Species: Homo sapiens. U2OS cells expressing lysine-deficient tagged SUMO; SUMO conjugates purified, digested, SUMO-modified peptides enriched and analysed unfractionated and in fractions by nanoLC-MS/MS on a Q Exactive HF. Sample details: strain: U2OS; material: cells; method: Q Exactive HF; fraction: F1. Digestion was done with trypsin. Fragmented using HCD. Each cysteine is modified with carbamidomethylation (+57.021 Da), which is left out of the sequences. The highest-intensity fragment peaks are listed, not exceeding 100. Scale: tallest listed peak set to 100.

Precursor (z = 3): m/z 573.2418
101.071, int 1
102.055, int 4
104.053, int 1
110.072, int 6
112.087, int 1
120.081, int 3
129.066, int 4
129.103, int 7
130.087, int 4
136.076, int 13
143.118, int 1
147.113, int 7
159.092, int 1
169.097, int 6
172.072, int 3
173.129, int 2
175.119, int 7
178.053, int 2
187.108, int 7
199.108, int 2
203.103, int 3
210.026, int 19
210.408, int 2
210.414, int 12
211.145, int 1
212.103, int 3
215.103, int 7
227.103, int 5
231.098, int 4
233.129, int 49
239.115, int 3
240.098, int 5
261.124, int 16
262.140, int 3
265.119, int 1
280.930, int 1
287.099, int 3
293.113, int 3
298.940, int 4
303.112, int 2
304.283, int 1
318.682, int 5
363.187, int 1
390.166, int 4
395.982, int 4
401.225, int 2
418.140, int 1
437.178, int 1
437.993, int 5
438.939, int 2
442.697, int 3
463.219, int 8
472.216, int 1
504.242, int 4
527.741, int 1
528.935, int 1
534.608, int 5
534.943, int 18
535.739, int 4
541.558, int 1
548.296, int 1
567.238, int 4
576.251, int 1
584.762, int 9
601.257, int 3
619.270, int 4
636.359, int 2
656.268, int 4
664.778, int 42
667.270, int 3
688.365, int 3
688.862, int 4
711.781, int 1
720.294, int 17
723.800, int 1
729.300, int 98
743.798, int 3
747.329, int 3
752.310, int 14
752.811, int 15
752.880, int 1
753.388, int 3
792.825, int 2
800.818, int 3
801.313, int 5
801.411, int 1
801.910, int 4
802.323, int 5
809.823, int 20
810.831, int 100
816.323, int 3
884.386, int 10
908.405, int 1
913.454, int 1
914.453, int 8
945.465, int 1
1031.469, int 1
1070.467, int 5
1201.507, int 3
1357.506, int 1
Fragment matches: 147.113 = y1 +K | 262.140 = y2 +D | 504.242 = y4 +NQ | 619.270 = y5 +D | 747.329 = y6 +Q | 884.386 = y7 +H | 442.697 = y7^2 | 1070.467 = y8 +W | 535.739 = y8^2 | 1201.507 = y9 +M | 601.257 = y9^2 | 723.800 = y11^2 +NM | 752.310 = y12^2 +G | 809.823 = y13^2 +D | 215.103 = b2 +VD | 129.103 = y1-H2O | 130.087 = y1-NH3 | 743.798 = y12-NH3^2 | 800.818 = y13-H2O^2 | 801.313 = y13-NH3^2 | 816.323 = b7-H2O | 187.108 = a2 | 567.238 = precursor-H2O^3 | 101.071 = immonium Q | 104.053 = immonium M | 110.072 = immonium H | 159.092 = immonium W | 752.811 = y12^2 isotope
Candidate: VDGNMMWHQDNQDK
Match probability: 0.99
Modified residues: none
Chemical formula: C70H104N22O25S2
Matched intensity: 21%
Bond coverage: 11 of 13
Source protein: Zinc finger protein 84 (ZNF84, P51523)
Observed mass: 1716.704 Da
Residues the ladder does not order: N4-M5, N11-Q12